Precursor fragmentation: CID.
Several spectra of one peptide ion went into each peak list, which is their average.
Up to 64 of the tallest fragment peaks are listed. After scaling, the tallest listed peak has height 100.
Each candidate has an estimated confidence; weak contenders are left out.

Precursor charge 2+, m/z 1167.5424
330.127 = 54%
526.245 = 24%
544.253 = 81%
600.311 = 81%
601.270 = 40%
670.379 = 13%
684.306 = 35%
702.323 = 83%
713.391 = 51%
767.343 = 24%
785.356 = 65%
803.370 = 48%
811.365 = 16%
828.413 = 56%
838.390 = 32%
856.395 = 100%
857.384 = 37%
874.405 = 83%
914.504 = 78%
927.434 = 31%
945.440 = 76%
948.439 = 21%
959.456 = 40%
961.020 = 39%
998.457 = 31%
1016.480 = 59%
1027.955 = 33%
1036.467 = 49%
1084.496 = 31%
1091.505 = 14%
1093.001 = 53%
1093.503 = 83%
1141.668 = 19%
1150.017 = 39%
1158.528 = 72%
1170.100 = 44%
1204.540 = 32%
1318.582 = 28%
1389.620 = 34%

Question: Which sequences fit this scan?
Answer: VDDLTGTTAAANNMMDIHSLIM 99%

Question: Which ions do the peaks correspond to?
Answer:
b3 330.127
b5-H2O 526.245
b5 544.253
y5 600.311
b6 601.270
b7-H2O 684.306
b7 702.323
y6 713.391
b8-H2O 785.356
b8 803.370
y7 828.413
b9-H2O 856.395
b9-H2O M+1 857.384
b9 874.405
b10-H2O 927.434
b10 945.440
y8 959.456
b11-H2O 998.457
b11 1016.480
b20-NH3++ 1027.955
b20++ 1036.467
b21-NH3++ 1084.496
b21++ 1093.001
b21++ M+1 1093.503
parent-H2O++ 1158.528
y10 1204.540
y11 1318.582
y12 1389.620

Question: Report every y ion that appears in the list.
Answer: y5, y6, y7, y8, y10, y11 and y12.

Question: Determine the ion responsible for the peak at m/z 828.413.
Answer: That peak, m/z 828.413, is y7: the last 7 residues (DIHSLIM), charge 1+.

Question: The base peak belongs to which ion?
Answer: At m/z 856.395 the ion is b9-H2O, which denotes the first 9 residues (VDDLTGTTA), charge 1+ after loss of water.

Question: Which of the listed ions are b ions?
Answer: b3, b5, b6, b7, b8, b9, b10, b11, b20 and b21.